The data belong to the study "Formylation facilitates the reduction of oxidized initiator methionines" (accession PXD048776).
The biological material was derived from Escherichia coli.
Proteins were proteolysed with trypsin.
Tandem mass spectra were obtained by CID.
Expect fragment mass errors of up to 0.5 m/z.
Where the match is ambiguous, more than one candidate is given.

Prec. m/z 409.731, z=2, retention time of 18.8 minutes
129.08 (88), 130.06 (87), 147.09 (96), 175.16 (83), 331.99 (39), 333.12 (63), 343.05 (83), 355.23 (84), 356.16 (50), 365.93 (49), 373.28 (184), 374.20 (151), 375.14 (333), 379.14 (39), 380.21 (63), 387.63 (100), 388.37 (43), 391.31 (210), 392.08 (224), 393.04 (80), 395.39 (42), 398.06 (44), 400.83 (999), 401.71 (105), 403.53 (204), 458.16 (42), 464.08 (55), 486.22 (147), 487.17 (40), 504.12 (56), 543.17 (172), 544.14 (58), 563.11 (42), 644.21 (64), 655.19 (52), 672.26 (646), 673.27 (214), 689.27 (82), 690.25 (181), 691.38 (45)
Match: RVVMGEK
Estimated confidence: 99%
Not ruled out: none
Calculated monoisotopic mass: 817.4480 Da
Share of listed intensity explained: 51%
Cleavages seen: 5 of 6
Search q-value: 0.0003
Species: Escherichia coli
Order not fixed by the main ion series: R1-V2
Annotated peaks: 129.08 a1 or y1-H2O, 147.09 y1, 333.12 y3, 355.23 b3, 400.83 precursor-H2O++, 464.08 y4, 486.22 b4, 487.17 b4 M+1, 543.17 b5, 544.14 b5 M+1, 563.11 y5, 655.19 b6-NH3, 672.26 b6, 673.27 b6 M+1